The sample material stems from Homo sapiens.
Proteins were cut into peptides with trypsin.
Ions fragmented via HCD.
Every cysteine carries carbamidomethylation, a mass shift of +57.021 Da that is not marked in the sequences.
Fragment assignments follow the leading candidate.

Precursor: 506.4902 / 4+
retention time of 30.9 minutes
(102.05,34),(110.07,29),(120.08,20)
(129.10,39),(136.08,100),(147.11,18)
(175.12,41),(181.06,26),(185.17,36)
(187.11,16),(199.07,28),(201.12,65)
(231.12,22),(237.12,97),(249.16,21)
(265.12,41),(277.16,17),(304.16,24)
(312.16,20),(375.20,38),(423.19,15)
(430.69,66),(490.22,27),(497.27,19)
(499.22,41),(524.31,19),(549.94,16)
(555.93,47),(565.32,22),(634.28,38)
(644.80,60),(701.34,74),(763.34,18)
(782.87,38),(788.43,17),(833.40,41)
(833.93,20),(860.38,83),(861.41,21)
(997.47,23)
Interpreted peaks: 175.12 [y1 +R]; 304.16 [y2 +E]; 375.20 [y3 +A]; 490.22 [y4 +D]; 634.28 [y6 +GS]; 860.38 [y8 +PE]; 430.69 [y8^2+]; 499.22 [y9^2+ +H]; 644.80 [y11^2+ +YK]; 701.34 [y12^2+ +L]; 782.87 [y13^2+ +Y]; 833.40 [y14^2+ +T]; 555.93 [y14^3+]; 102.05 [a1]; 237.12 [internal-TY-CO]; 249.16 [internal-YL-CO]; 265.12 [internal-TY]; 277.16 [internal-YL]; 110.07 [immonium H]; 136.08 [immonium Y]
Match: EDITYLYKHPEGSDAER, probability 99%
Calculated mass: 2021.9330 Da; Intensity explained: 67%; Cleavages seen: 11 of 16; Protein's organism: Homo sapiens; Residues whose order the peaks leave open: E1-I3, Y7-K8, P10-E11, G12-S13